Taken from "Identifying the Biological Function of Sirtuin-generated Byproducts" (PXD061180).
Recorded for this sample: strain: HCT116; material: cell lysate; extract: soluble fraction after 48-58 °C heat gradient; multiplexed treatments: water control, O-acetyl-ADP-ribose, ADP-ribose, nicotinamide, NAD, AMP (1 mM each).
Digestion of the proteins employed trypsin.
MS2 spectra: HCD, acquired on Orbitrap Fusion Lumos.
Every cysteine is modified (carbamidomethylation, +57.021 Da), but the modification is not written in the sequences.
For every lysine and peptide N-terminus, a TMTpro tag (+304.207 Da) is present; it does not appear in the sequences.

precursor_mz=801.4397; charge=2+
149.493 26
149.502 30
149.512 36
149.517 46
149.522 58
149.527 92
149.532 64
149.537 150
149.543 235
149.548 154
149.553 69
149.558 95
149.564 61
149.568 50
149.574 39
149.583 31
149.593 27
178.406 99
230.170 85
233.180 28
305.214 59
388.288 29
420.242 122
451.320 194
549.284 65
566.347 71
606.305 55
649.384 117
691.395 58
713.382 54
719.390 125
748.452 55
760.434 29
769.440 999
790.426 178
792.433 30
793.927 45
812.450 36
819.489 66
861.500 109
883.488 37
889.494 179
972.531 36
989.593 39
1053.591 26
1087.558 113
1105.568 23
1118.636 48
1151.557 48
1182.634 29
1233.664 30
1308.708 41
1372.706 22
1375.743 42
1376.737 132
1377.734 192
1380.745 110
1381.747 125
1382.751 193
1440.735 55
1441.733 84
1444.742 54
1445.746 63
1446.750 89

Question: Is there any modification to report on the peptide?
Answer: Yes, it is modified: oxidation on M7.

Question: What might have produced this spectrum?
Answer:
- DEGLAVM[+15.9949]DK [0.99]

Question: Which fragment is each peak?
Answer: 305.214 cleaved tag; 420.242 b1; 451.320 y1; 549.284 b2; 566.347 y2; 606.305 b3; 649.384 y3-64; 691.395 a4; 713.382 y3; 719.390 b4; 748.452 y4-64; 769.440 precursor-64^2; 790.426 b5; 792.433 precursor-18^2; 812.450 y4; 819.489 y5-64; 861.500 a6; 883.488 y5; 889.494 b6; 972.531 b7-64; 989.593 y7-64; 1053.591 y7; 1087.558 b8-64; 1118.636 y8-64; 1151.557 b8; 1182.634 y8